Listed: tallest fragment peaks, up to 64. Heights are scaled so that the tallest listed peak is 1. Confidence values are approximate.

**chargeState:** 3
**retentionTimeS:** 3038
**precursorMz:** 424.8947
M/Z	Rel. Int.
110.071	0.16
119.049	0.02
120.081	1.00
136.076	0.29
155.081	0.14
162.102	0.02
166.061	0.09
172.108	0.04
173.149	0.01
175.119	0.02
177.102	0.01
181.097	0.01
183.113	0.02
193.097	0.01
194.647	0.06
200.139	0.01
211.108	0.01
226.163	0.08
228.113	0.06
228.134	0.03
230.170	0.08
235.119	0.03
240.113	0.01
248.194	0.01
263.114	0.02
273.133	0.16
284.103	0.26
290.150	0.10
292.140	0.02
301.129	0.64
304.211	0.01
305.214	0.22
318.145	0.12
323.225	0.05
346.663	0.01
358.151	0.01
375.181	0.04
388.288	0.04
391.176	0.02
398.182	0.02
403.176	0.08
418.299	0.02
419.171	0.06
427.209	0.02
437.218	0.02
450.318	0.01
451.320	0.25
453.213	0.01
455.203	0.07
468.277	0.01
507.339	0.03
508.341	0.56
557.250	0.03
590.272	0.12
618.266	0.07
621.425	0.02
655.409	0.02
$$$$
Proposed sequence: YHPGYFGK(+304.21)
Confidence in the match: 99%
Close rivals: nothing close
Modifications: a TMTpro tag on K8
Formula: C56[13C]7H86N12[15N]2O14
Explained intensity: 74%
Bond coverage: 6 of 7
Protein: Large ribosomal subunit protein uL15 (Rpl27a, P14115)
Neutral mass: 1271.662 Da
Residues the ladder does not order: Y1-H2
Assignments: y1 (451.320), y1(2+) (226.163), y2 (508.341), y3 (655.409), b2 (301.129), b3 (398.182), b4 (455.203), b5 (618.266), a2 (273.133), a4 (427.209), a5 (590.272), internal-PG (155.081), internal-HP (235.119), internal-HPG (292.140), internal-PGY (318.145), imm. H (110.071), imm. F (120.081), imm. Y (136.076), cleaved tag (305.214)

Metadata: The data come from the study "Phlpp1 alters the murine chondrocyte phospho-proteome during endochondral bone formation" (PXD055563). The sample was sourced from Mus musculus. Experimental condition: material: chondrocytes; extract: total protein (unenriched); fraction: 06. Digestion of the proteins employed trypsin. MS/MS acquired on Orbitrap Fusion Lumos.